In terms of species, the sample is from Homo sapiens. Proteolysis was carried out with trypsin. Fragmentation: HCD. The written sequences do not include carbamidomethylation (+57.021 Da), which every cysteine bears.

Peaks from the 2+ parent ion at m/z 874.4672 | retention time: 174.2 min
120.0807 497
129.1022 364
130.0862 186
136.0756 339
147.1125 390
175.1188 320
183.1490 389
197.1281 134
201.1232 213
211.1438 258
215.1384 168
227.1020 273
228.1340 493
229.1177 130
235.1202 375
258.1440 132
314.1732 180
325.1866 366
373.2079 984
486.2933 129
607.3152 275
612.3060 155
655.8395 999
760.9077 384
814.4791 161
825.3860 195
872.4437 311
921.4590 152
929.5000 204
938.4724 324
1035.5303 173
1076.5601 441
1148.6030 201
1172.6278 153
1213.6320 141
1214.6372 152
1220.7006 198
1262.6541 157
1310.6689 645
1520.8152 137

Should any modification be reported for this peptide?
Affirmative: carbamylation on the N-terminus.

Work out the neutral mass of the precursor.
The neutral mass is 1746.920 Da, from (m/z − 1.00728) × 2.

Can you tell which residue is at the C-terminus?
Lysine (K).

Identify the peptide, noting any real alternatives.
(carb)-ALPLPHFDTINLPEK
Estimated confidence: high

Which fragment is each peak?
- Imm-F, 120.0807
- y1-H2O, 129.1022
- y1-NH3, 130.0862
- y1, 147.1125
- internal LP-CO, 183.1490
- internal TI-H2O, 197.1281
- internal LP, 211.1438
- internal TI, 215.1384
- internal PE, 227.1020
- b2, 228.1340
- internal PH, 235.1202
- y2-H2O, 258.1440
- b3, 325.1866
- y3, 373.2079
- y4, 486.2933
- y10^2, 607.3152
- y11^2, 655.8395
- y13^2, 760.9077
- y8, 929.5000
- b9, 1035.5303
- y9, 1076.5601
- b10, 1148.6030
- y10, 1213.6320
- y10 M+1, 1214.6372
- b11, 1262.6541
- y11, 1310.6689
- y13, 1520.8152

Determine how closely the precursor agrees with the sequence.
Theoretical m/z 874.4725; mass error -6.1 ppm.

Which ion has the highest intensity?
Peak at m/z 655.8395, assigned y11^2: the last 11 residues (PHFDTINLPEK), charge 2+.

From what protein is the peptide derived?
Targeting protein for Xklp2 (TPX2, Q9ULW0), residues 568 to 582.